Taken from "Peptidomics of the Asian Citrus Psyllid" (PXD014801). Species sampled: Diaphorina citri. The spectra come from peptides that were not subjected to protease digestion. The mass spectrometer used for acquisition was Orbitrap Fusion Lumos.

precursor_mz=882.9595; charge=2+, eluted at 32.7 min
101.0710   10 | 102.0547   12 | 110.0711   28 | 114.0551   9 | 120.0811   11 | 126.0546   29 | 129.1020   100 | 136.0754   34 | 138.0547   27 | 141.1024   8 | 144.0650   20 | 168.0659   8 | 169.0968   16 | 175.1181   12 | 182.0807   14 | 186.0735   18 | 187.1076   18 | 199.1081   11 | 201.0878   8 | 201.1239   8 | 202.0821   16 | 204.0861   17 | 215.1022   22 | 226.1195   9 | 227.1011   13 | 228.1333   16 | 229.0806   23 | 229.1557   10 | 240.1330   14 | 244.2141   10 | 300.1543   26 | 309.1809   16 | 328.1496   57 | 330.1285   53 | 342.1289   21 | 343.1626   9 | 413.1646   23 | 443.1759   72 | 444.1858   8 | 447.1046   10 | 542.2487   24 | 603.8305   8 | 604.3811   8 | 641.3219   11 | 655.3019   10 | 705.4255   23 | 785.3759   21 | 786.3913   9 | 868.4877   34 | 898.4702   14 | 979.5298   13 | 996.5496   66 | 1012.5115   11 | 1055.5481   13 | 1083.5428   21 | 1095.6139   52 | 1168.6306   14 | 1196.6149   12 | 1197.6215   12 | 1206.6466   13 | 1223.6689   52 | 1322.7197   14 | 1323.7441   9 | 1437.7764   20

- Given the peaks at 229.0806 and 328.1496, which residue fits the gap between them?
  The gap is 99.0690, which matches valine (V), residue mass 99.0684.

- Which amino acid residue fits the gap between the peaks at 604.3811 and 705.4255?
  The gap comes to 101.0444. The residue that fits is threonine (T), residue mass 101.0477.

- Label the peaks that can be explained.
  y1 +R	175.1181
y5	604.3811
y6 +T	705.4255
y7 +Y	868.4877
y8 +Q	996.5496
y9 +V	1095.6139
y10 +Q	1223.6689
y11 +V	1322.7197
y12 +D	1437.7764
b1 +[Acetyl]-A	114.0551
b2 +D	229.0806
b3 +V	328.1496
b4 +D	443.1759
b5 +V	542.2487
y8-NH3	979.5298
y10-NH3	1206.6466
y10-NH3(2+)	603.8305
a2	201.0878
a3	300.1543
internal DV-CO	187.1076
internal DV	215.1022
internal VQ	228.1333
internal DVD	330.1285
internal DVQ	343.1626
immonium Q	101.0710
immonium Y	136.0754

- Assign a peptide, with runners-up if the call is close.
  - [Acetyl]-ADVDVQVQYTTTKVR [near certain]

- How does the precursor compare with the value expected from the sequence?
  The error is -0.5 ppm relative to the theoretical m/z of 882.9600.

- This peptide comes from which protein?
  Four and a half LIM domains protein 2 isoform X1 (LOC103523348, A0A1S3DUC8), residues 2 to 16.